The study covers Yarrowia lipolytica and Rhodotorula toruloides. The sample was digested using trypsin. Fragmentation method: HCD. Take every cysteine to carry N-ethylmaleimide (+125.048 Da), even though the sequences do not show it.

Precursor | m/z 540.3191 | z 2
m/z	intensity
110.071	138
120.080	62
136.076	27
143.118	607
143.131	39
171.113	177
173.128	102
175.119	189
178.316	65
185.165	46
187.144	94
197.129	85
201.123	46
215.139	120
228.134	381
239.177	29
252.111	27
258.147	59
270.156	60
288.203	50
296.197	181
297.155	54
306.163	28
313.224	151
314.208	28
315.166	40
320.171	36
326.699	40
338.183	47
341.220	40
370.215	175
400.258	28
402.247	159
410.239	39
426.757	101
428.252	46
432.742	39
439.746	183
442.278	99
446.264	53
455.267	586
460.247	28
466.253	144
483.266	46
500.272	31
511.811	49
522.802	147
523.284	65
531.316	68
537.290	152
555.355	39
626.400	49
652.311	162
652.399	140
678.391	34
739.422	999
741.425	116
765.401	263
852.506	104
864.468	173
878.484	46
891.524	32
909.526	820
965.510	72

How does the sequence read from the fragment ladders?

For precursor m/z 540.3191 and charge 2+: neutral mass 1078.624 Da.

In the y series, reading runs from the C-terminus and begins at water plus a proton (19.018):
y1 175.119: +156.101 = R
y2 288.203: +113.084 = L/I
y3 402.247: +114.044 = N
y5 652.399: +250.152 = a gap that could be H + L/I
y6 739.422: +87.023 = S
y7 852.506: +113.084 = L/I
y8 909.526: +57.020 = G
From the end of the y ladder to the whole peptide (MH+): 170.10 = a gap that could be A + V, or G + L/I

b ladder (N-terminus first), start = proton (1.007):
b2 171.113: +170.106 = a gap that could be A + V, or G + L/I
b3 228.134: +57.021 = G
b4 341.220: +113.086 = L/I
b5 428.252: +87.032 = S
b7 678.391: +250.139 = a gap that could be H + L/I
Interval from the last b ion to the full peptide (MH+ less H2O): 383.23 = a gap that this step does not resolve

What the steps support is {170.106}GLS{250.139}NLR; they leave the rest open. L stands for leucine or isoleucine, which have the same mass.

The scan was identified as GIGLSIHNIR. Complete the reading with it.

170.106: GI, 170.106 by calculation
250.139: IH, 250.143 by calculation
Peptide mass: 1078.625 Da (calculated).

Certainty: almost certain, 99%
Labelled peaks:
y1: 175.12
y2: 288.20
y3: 402.25
y5: 652.40
y5^2+: 326.70
y6: 739.42
y6^2+: 370.22
y7: 852.51
y7^2+: 426.76
y8: 909.53
y8^2+: 455.27
y9^2+: 511.81
b2: 171.11
b3: 228.13
b4: 341.22
b5: 428.25
b7: 678.39
y8-H2O: 891.52
y8-H2O^2+: 446.26
b5-H2O: 410.24
a2: 143.12
a4: 313.22
a5: 400.26
parent-H2O^2+: 531.32
int(LS-CO): 173.13
int(LS): 201.12
int(HN): 252.11
int(GLS): 258.15
int(LSI-H2O): 296.20
int(LSI): 314.21
int(SIH-H2O): 320.17
int(SIH): 338.18
immonium H: 110.07